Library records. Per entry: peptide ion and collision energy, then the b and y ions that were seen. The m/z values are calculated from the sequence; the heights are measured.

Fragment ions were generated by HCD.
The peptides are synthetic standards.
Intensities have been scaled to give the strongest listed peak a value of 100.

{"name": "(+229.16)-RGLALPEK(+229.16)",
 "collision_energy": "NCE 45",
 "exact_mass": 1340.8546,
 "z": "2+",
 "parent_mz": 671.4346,
 "ions": [[966.593, 18, "b7"], [956.598, 11, "y7"], [899.576, 2, "y6"], [837.551, 2, "b6"], [786.492, 8, "y5"], [740.498, 15, "b5"], [715.455, 17, "y4"], [627.414, 26, "b4"], [602.371, 100, "y3"], [556.377, 14, "b3"], [505.318, 9, "y2"], [483.800, 2, "b7^2+"], [443.293, 8, "b2"], [386.271, 36, "b1"], [376.276, 78, "y1"], [370.753, 2, "b5^2+"]]}

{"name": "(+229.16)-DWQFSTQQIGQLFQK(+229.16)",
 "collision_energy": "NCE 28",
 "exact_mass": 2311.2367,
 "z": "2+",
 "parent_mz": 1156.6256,
 "ions": [[1808.917, 2, "b13"], [1661.849, 6, "b12"], [1653.916, 8, "y12"], [1548.764, 5, "b11"], [1506.848, 15, "y11"], [1419.816, 10, "y10"], [1363.684, 33, "b9"], [1318.768, 11, "y9"], [1250.600, 32, "b8"], [1190.709, 26, "y8"], [1122.542, 33, "b7"], [1062.651, 37, "y7"], [994.483, 20, "b6"], [949.567, 100, "y6"], [893.435, 26, "b5"], [892.545, 13, "y5"], [806.403, 56, "b4"], [764.487, 40, "y4"], [659.335, 75, "b3"], [651.403, 70, "y3"], [531.276, 34, "b2"], [504.334, 58, "y2"], [376.276, 80, "y1"], [345.197, 74, "b1"]]}

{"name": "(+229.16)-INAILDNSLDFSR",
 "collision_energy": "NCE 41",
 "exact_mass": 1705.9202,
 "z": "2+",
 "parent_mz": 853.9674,
 "ions": [[1532.816, 2, "b12"], [1364.680, 7, "y12"], [1298.715, 3, "b10"], [1250.638, 3, "y11"], [1179.600, 3, "y10"], [1070.604, 3, "b8"], [1066.516, 7, "y9"], [983.572, 5, "b7"], [953.432, 5, "y8"], [869.529, 17, "b6"], [838.405, 38, "y7"], [754.502, 11, "b5"], [724.362, 5, "y6"], [641.418, 36, "b4"], [637.330, 4, "y5"], [528.334, 56, "b3"], [524.246, 8, "y4"], [457.297, 48, "b2"], [409.219, 100, "y3"], [343.254, 35, "b1"], [262.151, 11, "y2"], [175.119, 46, "y1"]]}

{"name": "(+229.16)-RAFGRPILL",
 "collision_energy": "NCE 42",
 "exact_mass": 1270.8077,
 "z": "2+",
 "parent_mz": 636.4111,
 "ions": [[886.551, 100, "y8"], [817.499, 9, "b5"], [815.514, 29, "y7"], [668.445, 18, "y6"], [661.398, 55, "b4"], [611.424, 12, "y5"], [604.377, 16, "b3"], [570.864, 36, "b8^2+"], [514.322, 32, "b7^2+"], [457.780, 27, "b6^2+"], [455.323, 23, "y4"], [409.253, 91, "b5^2+"], [386.271, 68, "b1"], [358.270, 9, "y3"], [331.203, 12, "b4^2+"], [245.186, 57, "y2"], [132.102, 18, "y1"]]}

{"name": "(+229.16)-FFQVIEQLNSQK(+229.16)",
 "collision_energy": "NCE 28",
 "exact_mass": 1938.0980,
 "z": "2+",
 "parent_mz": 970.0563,
 "ions": [[1188.679, 50, "y8"], [1075.594, 50, "y7"], [993.561, 50, "b6"], [946.552, 50, "y6"], [864.518, 100, "b5"], [751.434, 100, "b4"], [705.409, 50, "y4"], [652.366, 100, "b3"], [524.307, 50, "b2"], [377.239, 100, "b1"], [376.276, 50, "y1"]]}

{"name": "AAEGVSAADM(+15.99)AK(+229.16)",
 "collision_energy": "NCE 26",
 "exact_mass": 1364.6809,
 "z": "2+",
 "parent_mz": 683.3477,
 "ions": [[1037.550, 6, "y8"], [938.481, 100, "y7"], [851.449, 37, "y6"], [780.412, 62, "y5"], [709.375, 50, "y4"], [657.320, 7, "b8"], [612.311, 13, "y10^2+"], [594.348, 21, "y3"], [586.283, 8, "b7"], [547.789, 15, "y9^2+"], [519.279, 5, "y8^2+"], [515.246, 11, "b6"], [469.744, 18, "y7^2+"], [447.313, 22, "y2"], [428.214, 25, "b5"], [426.228, 4, "y6^2+"], [376.276, 30, "y1"], [329.146, 22, "b4"], [272.124, 6, "b3"], [143.081, 10, "b2"]]}

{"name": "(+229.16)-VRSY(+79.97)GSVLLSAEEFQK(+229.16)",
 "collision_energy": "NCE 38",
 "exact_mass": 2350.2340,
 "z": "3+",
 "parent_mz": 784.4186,
 "ions": [[1284.691, 6, "b9"], [1180.641, 10, "y8"], [1171.607, 27, "b8"], [1067.557, 33, "y7"], [1058.523, 23, "b7"], [980.525, 17, "y6"], [959.455, 7, "b6"], [909.488, 27, "y5"], [850.927, 6, "b13^2+"], [786.405, 12, "b12^2+"], [780.445, 35, "y4"], [740.416, 3, "y11^2+"], [721.884, 3, "b11^2+"], [686.365, 19, "b10^2+"], [651.403, 50, "y3"], [642.849, 33, "b9^2+"], [586.307, 100, "b8^2+"], [529.765, 79, "b7^2+"], [504.334, 54, "y2"], [485.340, 4, "b2"], [480.231, 23, "b6^2+"], [436.715, 3, "b5^2+"], [376.276, 86, "y1"], [329.239, 4, "b1"], [286.690, 2, "b3^2+"]]}

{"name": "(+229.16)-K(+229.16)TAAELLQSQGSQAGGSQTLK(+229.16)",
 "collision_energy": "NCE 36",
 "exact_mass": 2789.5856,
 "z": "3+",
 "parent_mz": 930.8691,
 "ions": [[1605.839, 5, "y14"], [1477.781, 13, "y13"], [1400.851, 5, "b9"], [1313.819, 28, "b8"], [1262.690, 31, "y11"], [1205.669, 15, "y10"], [1185.761, 44, "b7"], [1118.637, 15, "y9"], [1072.677, 41, "b6"], [993.555, 5, "b16^2+"], [990.578, 56, "y8"], [959.593, 38, "b5"], [936.533, 8, "b14^2+"], [919.541, 82, "y7"], [901.015, 15, "b13^2+"], [862.520, 23, "y6"], [836.985, 13, "b12^2+"], [830.550, 13, "b4"], [805.498, 15, "y5"], [793.469, 15, "b11^2+"], [764.959, 15, "b10^2+"], [759.513, 5, "b3"], [718.466, 13, "y4"], [700.929, 28, "b9^2+"], [688.476, 5, "b2"], [657.413, 69, "b8^2+"], [593.384, 67, "b7^2+"], [590.407, 38, "y3"], [587.428, 10, "b1"], [536.842, 100, "b6^2+"], [489.360, 28, "y2"], [480.300, 74, "b5^2+"], [415.779, 8, "b4^2+"], [380.260, 5, "b3^2+"], [376.276, 72, "y1"]]}

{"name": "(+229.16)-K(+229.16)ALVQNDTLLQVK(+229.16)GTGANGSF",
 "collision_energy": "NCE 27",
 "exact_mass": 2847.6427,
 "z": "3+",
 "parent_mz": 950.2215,
 "ions": [[1621.911, 3, "y14"], [1554.962, 3, "b10"], [1520.863, 3, "y13"], [1441.878, 7, "b9"], [1407.779, 15, "y12"], [1328.794, 4, "b8"], [1294.695, 29, "y11"], [1270.262, 2, "b18^2+"], [1227.746, 6, "b7"], [1213.241, 17, "b17^2+"], [1177.722, 8, "b16^2+"], [1166.637, 25, "y10"], [1149.212, 25, "b15^2+"], [1098.688, 15, "b14^2+"], [1070.177, 74, "b13^2+"], [1067.568, 41, "y9"], [998.676, 4, "b5"], [891.548, 40, "b12^2+"], [870.618, 8, "b4"], [842.014, 81, "b11^2+"], [777.985, 91, "b10^2+"], [771.549, 3, "b3"], [721.443, 100, "b9^2+"], [710.310, 29, "y8"], [704.393, 7, "y12^2+"], [664.901, 62, "b8^2+"], [653.289, 5, "y7"], [647.851, 7, "y11^2+"], [614.377, 61, "b7^2+"], [587.428, 4, "b1"], [556.863, 11, "b6^2+"], [552.241, 10, "y6"], [499.842, 15, "b5^2+"], [495.220, 2, "y5"], [435.812, 11, "b4^2+"], [424.183, 6, "y4"], [386.278, 8, "b3^2+"], [329.736, 2, "b2^2+"], [253.118, 5, "y2"], [166.086, 4, "y1"]]}

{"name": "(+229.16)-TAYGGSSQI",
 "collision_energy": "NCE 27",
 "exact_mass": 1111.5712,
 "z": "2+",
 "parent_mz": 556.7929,
 "ions": [[981.484, 36, "b8"], [853.425, 55, "b7"], [766.393, 100, "b6"], [679.361, 71, "b5"], [622.340, 31, "b4"], [565.318, 37, "b3"], [548.267, 8, "y6"], [402.255, 14, "b2"], [347.193, 9, "y3"], [260.160, 23, "y2"], [132.102, 13, "y1"]]}

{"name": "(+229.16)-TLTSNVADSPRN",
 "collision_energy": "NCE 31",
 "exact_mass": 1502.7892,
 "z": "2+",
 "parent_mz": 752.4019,
 "ions": [[1173.586, 15, "y11"], [1118.589, 17, "b9"], [1060.502, 15, "y10"], [1031.557, 100, "b8"], [959.454, 8, "y9"], [916.530, 10, "b7"], [872.422, 4, "y8"], [845.493, 14, "b6"], [758.379, 5, "y7"], [746.425, 17, "b5"], [686.375, 12, "b11^2+"], [659.311, 5, "y6"], [632.382, 5, "b4"], [588.274, 2, "y5"], [545.350, 9, "b3"], [473.247, 93, "y4"], [444.302, 12, "b2"], [386.215, 8, "y3"], [331.218, 13, "b1"]]}

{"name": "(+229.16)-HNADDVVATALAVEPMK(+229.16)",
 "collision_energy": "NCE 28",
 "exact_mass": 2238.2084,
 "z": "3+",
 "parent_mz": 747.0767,
 "ions": [[1336.706, 4, "b11"], [1223.622, 5, "b10"], [1051.537, 6, "b8"], [1016.601, 7, "y7"], [980.500, 5, "b7"], [903.517, 20, "y6"], [881.431, 7, "b6"], [832.480, 34, "y5"], [818.431, 4, "b14^2+"], [753.909, 6, "b13^2+"], [733.412, 41, "y4"], [704.375, 35, "b12^2+"], [668.857, 46, "b11^2+"], [612.315, 35, "b10^2+"], [604.369, 100, "y3"], [576.796, 20, "b9^2+"], [526.272, 27, "b8^2+"], [507.316, 4, "y2"], [490.754, 30, "b7^2+"], [441.219, 14, "b6^2+"], [391.685, 7, "b5^2+"], [376.276, 11, "y1"], [302.688, 8, "y3^2+"]]}